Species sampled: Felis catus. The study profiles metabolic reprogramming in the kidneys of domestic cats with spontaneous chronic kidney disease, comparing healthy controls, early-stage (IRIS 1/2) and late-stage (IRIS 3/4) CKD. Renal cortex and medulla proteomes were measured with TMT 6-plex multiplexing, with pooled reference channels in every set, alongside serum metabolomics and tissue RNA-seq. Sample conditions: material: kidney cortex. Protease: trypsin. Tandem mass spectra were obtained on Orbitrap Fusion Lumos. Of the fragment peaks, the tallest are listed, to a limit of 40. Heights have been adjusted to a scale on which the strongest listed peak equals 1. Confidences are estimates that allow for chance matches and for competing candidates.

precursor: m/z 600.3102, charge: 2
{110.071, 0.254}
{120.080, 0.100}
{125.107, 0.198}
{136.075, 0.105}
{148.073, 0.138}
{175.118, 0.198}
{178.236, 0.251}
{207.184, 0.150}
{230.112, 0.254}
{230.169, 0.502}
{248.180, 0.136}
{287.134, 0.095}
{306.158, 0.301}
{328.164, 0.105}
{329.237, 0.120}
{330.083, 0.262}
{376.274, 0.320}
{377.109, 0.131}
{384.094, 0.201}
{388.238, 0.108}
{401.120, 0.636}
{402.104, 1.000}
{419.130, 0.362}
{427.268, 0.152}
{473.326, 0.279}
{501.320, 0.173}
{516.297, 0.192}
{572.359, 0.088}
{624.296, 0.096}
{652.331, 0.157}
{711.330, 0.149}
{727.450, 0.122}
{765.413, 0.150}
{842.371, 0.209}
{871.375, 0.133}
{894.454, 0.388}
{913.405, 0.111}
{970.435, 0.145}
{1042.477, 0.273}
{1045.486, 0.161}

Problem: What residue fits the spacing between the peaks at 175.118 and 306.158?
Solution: The gap equals 131.040 and corresponds to methionine (M), which has a residue mass of 131.040.

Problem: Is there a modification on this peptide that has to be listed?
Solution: Yes. Modification list: a TMT 6/10/11-plex tag on the N-terminus and carbamidomethylation on C3.

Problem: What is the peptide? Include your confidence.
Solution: (tmt)-VYC(cam)LEMR
Est. probability: 98%

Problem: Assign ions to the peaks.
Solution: tag ion 230.169; b(5) 894.454; y(2) 306.158; y(1) 175.118; b(3) 652.331; b(4) 765.413; y(6) 871.375; b(1) 329.237; imm Y 136.075

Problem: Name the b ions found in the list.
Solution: b1, b3, b4 and b5.

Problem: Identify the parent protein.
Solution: Dynamin-type G domain-containing protein (MFN2, A0ABI8AIN0), residues 388 to 394.